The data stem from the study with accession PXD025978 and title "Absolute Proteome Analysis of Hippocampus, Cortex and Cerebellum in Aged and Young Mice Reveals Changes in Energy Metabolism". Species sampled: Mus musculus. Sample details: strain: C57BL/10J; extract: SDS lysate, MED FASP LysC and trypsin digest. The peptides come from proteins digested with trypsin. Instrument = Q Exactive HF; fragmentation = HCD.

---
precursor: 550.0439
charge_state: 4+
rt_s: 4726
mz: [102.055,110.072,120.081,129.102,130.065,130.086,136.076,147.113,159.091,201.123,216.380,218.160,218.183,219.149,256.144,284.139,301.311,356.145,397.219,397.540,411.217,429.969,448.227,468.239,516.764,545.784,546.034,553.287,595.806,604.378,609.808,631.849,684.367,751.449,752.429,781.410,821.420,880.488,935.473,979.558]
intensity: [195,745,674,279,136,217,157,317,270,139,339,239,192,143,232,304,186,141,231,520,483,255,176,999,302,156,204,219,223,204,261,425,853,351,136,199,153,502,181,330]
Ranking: {"RLEGIDHNPWVEFTRLSK": 0.99}
PTMs: none; Share of listed intensity explained: 72%; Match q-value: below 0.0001; Source protein: Kynurenine--oxoglutarate transaminase 1 (Kyat1, Q8BTY1); Protein positions: 9-26; Protein's organism: Mus musculus; Precursor neutral mass: 2196.146 Da; Residues the ladder does not order: R1-D6, T14-S17
Interpreted peaks:
y1	147.113
y5	604.378
y6	751.449
y7	880.488
y8	979.558
y10^2+	631.849
b6	684.367
b7	821.420
b7^2+	411.217
b8	935.473
b8^2+	468.239
b9^2+	516.764
b10^2+	609.808
y1-18	129.102
y1-17	130.086
parent-17^4+	545.784
int. LS	201.123
int. PW-28	256.144
int. PW	284.139
E immonium	102.055
H immonium	110.072
F immonium	120.081
W immonium	159.091
parent-17^4+ 13C	546.034